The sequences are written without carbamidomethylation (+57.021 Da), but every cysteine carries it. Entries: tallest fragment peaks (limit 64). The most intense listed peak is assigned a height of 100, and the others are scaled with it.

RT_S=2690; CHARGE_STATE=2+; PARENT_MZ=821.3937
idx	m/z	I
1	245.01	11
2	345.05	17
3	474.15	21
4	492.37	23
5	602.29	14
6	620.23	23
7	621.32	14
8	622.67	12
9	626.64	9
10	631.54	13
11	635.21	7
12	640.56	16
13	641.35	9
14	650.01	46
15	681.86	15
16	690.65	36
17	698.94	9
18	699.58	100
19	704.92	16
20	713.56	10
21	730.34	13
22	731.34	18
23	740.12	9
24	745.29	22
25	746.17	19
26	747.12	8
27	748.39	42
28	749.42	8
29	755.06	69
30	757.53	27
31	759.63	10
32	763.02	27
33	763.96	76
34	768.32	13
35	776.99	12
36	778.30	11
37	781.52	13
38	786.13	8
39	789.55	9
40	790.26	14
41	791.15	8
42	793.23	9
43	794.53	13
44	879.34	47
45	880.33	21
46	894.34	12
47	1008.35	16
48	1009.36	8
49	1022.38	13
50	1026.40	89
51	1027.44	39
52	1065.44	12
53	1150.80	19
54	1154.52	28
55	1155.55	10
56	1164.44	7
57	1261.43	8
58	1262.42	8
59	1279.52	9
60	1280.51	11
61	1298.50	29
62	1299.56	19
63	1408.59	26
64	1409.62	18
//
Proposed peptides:
1. DEVGSKFMQKEESK, 99%
Elemental formula: C69H112N18O26S
Mass error: +0.8 ppm
Explained intensity: 60%
Backbone bonds with an ion: 10 of 13
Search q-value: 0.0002
Protein: Putative alpha,alpha-trehalose-phosphate synthase [UDP-forming] 106 kDa subunit (SPAC2E11.16c, O14081)
Protein's organism: Schizosaccharomyces pombe
Precursor neutral mass: 1640.773 Da
Order not shown by the fragments: G4-S5, K10-E11, S13-K14
Peaks accounted for: 620.23 = y5 | 748.39 = y6 | 879.34 = y7 | 1026.40 = y8 | 1154.52 = y9 | 1298.50 = y11 | 650.01 = y11^2 | 699.58 = y12^2 | 763.96 = y13^2 | 245.01 = b2 | 894.34 = b8 | 1022.38 = b9 | 1279.52 = b11 | 1408.59 = b12 | 704.92 = b12^2 | 474.15 = y4-H2O | 602.29 = y5-H2O | 730.34 = y6-H2O | 731.34 = y6-NH3 | 1280.51 = y11-H2O | 745.29 = b7-H2O | 1261.43 = b11-H2O | 749.42 = y6 iso1 | 880.33 = y7 iso1 | 1027.44 = y8 iso1 | 1155.55 = y9 iso1 | 1262.42 = b11-H2O iso1 | 1299.56 = y11 iso1 | 1409.62 = b12 iso1

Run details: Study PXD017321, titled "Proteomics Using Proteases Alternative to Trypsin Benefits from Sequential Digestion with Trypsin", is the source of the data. Species of origin: Schizosaccharomyces pombe OY26. Conditions of this sample: strain: oy26; material: whole cell lysate; extract: in-gel digest with AspN. The peptides result from digestion with Asp-N. Fragmentation by CID; spectra measured on LTQ Orbitrap Elite. Fragments were measured at unit resolution, so match them within 0.5 m/z.